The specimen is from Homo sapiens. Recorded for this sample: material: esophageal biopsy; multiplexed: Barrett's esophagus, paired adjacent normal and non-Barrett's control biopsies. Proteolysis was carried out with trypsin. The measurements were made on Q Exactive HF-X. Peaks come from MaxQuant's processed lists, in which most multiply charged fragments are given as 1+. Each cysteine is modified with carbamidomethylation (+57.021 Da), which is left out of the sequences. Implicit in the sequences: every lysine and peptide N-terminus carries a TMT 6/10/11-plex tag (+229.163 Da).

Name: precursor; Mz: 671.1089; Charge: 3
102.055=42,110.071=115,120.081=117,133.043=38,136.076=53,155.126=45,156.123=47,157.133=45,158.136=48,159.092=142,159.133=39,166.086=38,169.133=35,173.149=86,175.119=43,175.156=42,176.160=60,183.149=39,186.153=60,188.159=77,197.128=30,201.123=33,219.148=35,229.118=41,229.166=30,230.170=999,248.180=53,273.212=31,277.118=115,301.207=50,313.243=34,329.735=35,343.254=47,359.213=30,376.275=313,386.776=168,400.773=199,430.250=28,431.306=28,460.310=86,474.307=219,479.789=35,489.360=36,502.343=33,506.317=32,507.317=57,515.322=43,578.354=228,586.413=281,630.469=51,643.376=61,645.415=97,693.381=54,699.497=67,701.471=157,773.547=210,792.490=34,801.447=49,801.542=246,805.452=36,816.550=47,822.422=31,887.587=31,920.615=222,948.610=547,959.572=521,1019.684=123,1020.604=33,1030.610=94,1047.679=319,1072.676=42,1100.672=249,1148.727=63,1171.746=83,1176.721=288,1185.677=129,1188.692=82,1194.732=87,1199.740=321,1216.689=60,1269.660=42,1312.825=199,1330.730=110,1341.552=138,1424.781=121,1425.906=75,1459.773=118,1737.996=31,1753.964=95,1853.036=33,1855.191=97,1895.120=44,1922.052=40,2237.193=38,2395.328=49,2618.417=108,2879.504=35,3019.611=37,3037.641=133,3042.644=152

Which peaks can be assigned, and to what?
y1 +K = 376.275, y2 +I = 489.360, y3 +P = 586.413, y4 +L = 699.497, b1 +E = 359.213, b2 +A = 430.250, b5++ +LKE = 515.322, b6 +A = 1100.672, b7 +V = 1199.740, b8 +I = 1312.825, b9 +L = 1425.906, b5-H2O++ = 506.317, a6 = 1072.676, a7 = 1171.746, immonium E = 102.055, tag ion = 230.170

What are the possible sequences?
EALKEAVILPIK
Match confidence: confident

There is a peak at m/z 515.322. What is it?
m/z 515.322 represents b5++, namely the first 5 residues (EALKE), charge 2+.

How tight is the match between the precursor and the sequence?
Calculated m/z: 671.1093; error: -0.6 ppm.